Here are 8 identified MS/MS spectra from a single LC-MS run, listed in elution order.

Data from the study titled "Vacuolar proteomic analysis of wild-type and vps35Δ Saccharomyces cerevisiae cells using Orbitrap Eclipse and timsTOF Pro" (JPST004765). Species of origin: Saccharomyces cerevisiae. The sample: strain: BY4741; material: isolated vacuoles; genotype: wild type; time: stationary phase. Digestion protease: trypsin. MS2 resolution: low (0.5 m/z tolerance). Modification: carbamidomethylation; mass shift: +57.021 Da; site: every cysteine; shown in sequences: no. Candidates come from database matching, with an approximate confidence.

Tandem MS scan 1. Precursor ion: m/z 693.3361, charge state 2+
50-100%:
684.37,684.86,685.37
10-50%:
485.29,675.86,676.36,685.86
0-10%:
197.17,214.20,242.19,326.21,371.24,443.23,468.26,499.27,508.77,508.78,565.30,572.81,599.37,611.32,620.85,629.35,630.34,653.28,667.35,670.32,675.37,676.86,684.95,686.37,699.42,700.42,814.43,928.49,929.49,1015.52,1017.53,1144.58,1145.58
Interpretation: QLESNDTINHSK
Conf.: 0.99
Mods: none; Molecular formula: C56H92N18O23; Bond coverage: 6 of 11; Organism: Saccharomyces cerevisiae; Peptide ends: one end was not made by the enzyme
Assignments:
- y4, 485.29
- y6 +TI, 699.42
- y7 +D, 814.43
- y8 +N, 928.49
- y10 +ES, 1144.58
- y10^2, 572.81
- y11^2 +L, 629.35
- b2 +QL, 242.19
- y4-NH3, 468.26
- b6-NH3, 670.32
- b11-H2O^2, 611.32
- a2, 214.20
- b3 or y3, 371.24
- prec-H2O^2, 684.37
- y8 M+1, 929.49

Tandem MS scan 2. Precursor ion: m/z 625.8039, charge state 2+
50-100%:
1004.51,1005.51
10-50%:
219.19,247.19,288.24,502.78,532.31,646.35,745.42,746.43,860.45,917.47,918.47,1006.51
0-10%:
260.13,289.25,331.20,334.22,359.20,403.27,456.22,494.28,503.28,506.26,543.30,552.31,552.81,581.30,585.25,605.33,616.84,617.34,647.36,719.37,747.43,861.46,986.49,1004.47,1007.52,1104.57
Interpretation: FVSGDVNEDIR
Conf.: 0.99
Mods: none; Molecular formula: C53H83N15O20; Bond coverage: 9 of 10; Organism: Saccharomyces cerevisiae; Peptide ends: one end was not made by the enzyme
Assignments:
- y2 +IR, 288.24
- y3 +D, 403.27
- y4 +E, 532.31
- y5 +N, 646.35
- y6 +V, 745.42
- y7 +D, 860.45
- y8 +G, 917.47
- y9 +S, 1004.51
- y9^2, 502.78
- y10^2 +V, 552.31
- b2 +FV, 247.19
- b3 +S, 334.22
- b5 +GD, 506.26
- b6 +V, 605.33
- b7 +N, 719.37
- y9-H2O, 986.49
- y10-H2O^2, 543.30
- a2, 219.19
- prec-H2O^2, 616.84
- y5 M+1, 647.36
- y6 M+1, 746.43
- y7 M+1, 861.46
- y8 M+1, 918.47
- y9 M+1, 1005.51

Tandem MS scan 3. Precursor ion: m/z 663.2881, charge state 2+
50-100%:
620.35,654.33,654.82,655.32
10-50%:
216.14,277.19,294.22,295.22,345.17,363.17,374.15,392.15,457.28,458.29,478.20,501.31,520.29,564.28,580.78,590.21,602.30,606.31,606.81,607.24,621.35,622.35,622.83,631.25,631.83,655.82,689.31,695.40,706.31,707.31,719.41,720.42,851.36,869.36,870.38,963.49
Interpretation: NTM(ox)DEVYYKF
Conf.: 0.99
Mods: oxidation on M3; Molecular formula: C60H84N12O20S; Bond coverage: 9 of 9; Organism: Saccharomyces cerevisiae; Peptide ends: one end was not made by the enzyme
Assignments:
- y2 +KF, 294.22
- y3 +Y, 457.28
- y4 +Y, 620.35
- y5 +V, 719.41
- y7 +DE, 963.49
- y9^2 +TM(ox), 606.31
- b2 +NT, 216.14
- b3 +M(ox), 363.17
- b4 +D, 478.20
- b5 +E, 607.24
- b6 +V, 706.31
- b7 +Y, 869.36
- b9^2 +YK, 580.78
- y2-NH3, 277.19
- y4-H2O, 602.30
- b3-H2O, 345.17
- b5-NH3, 590.21
- b6-NH3, 689.31
- b7-H2O, 851.36
- prec-H2O^2, 654.33
- y4 M+1, 621.35
- b6 M+1, 707.31
- b7 M+1, 870.38

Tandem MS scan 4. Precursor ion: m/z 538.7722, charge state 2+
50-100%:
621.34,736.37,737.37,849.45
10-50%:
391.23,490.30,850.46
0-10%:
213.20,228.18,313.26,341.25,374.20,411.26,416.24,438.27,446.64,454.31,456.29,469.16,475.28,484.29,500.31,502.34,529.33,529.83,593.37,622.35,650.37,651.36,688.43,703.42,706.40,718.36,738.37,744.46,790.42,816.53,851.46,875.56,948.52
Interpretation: GAVLDMVTDR
Conf.: 0.99
Mods: none; Molecular formula: C44H77N13O16S; Bond coverage: 6 of 9; Organism: Saccharomyces cerevisiae; Peptide ends: one end was not made by the enzyme
Assignments:
- y3 +TDR, 391.23
- y4 +V, 490.30
- y5 +M, 621.34
- y6 +D, 736.37
- y7 +L, 849.45
- y8 +V, 948.52
- b3 +GAV, 228.18
- b4 +L, 341.25
- b5 +D, 456.29
- y3-NH3, 374.20
- y6-H2O, 718.36
- b5-H2O, 438.27
- a4, 313.26
- prec-H2O^2, 529.83
- y5 M+1, 622.35
- y6 M+1, 737.37
- y7 M+1, 850.46

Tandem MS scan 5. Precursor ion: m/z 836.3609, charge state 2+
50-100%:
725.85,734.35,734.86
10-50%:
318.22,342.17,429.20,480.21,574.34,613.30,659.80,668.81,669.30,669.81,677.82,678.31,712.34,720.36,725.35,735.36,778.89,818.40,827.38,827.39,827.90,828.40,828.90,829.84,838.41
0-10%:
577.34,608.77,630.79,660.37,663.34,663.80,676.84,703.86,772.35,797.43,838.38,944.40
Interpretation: DPESSEETHSGPTLW
Conf.: 0.98
Mods: none; Molecular formula: C71H102N18O29; Bond coverage: 7 of 14; Organism: Saccharomyces cerevisiae; Peptide ends: one end was not made by the enzyme
Assignments:
- y2 +LW, 318.22
- y6, 660.37
- y7 +H, 797.43
- y14^2, 778.89
- b3 +DPE, 342.17
- b4 +S, 429.20
- b14^2, 734.35
- prec-H2O^2, 827.39

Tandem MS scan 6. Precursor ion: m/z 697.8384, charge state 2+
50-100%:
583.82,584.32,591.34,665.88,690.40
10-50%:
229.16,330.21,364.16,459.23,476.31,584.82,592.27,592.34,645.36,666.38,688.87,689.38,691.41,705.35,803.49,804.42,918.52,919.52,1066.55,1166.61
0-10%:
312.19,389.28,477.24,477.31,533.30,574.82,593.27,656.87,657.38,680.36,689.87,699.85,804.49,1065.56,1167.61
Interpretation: DITM(ox)DLVDSELK
Conf.: 0.99
Mods: oxidation on M4; Molecular formula: C58H99N13O24S; Bond coverage: 8 of 11; Organism: Saccharomyces cerevisiae; Peptide ends: one end was not made by the enzyme
Assignments:
- y3 +ELK, 389.28
- y4 +S, 476.31
- y5 +D, 591.34
- y6 +V, 690.40
- y7 +L, 803.49
- y8 +D, 918.52
- y9 +M(ox), 1065.56
- y9^2, 533.30
- y10 +T, 1166.61
- y10^2, 583.82
- b2 +DI, 229.16
- b3 +T, 330.21
- b4 +M(ox), 477.24
- b5 +D, 592.27
- b6 +L, 705.35
- b7 +V, 804.42
- y10-H2O^2, 574.82
- b3-H2O, 312.19
- b4-H2O or y4-NH3, 459.23
- prec-H2O^2, 688.87
- y6 M+1, 691.41
- y10 M+1, 1167.61

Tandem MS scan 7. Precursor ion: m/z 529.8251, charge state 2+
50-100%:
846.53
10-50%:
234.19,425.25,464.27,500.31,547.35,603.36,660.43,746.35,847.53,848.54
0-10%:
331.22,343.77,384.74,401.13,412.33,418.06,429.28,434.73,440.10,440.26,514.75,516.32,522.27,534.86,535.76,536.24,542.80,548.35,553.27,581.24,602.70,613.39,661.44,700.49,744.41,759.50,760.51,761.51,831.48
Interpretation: LVSVIEAISK
Conf.: 0.99
Mods: none; Molecular formula: C48H87N11O15; Bond coverage: 5 of 9; Organism: Saccharomyces cerevisiae; Peptide ends: one end was not made by the enzyme
Assignments:
- y2 +SK, 234.19
- y5 +EAI, 547.35
- y6 +I, 660.43
- y7 +V, 759.50
- y8 +S, 846.53
- y9-H2O^2, 464.27
- a6, 613.39
- y6 M+1, 661.44
- y8 M+1, 847.53

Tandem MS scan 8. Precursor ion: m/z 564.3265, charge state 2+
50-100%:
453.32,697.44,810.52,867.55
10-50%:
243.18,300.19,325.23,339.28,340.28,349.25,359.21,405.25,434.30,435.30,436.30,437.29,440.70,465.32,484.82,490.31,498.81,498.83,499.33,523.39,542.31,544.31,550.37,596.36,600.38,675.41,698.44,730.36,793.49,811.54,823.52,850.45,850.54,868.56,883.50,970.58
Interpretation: KPLNPFLGEL
Conf.: 0.99
Mods: none; Molecular formula: C54H86N12O14; Bond coverage: 7 of 9; Organism: Saccharomyces cerevisiae; Peptide ends: one end was not made by the enzyme
Assignments:
- y6, 675.41
- b3 +KPL, 339.28
- b4 +N, 453.32
- b5 +P, 550.37
- b6 +F, 697.44
- b6^2, 349.25
- b7 +L, 810.52
- b8 +G, 867.55
- b8^2, 434.30
- b9^2 +E, 498.81
- y2-H2O, 243.18
- y3-H2O, 300.19
- b4-NH3, 436.30
- b7-NH3, 793.49
- b8-NH3, 850.54
- b6 M+1, 698.44
- b7 M+1, 811.54
- b8 M+1, 868.56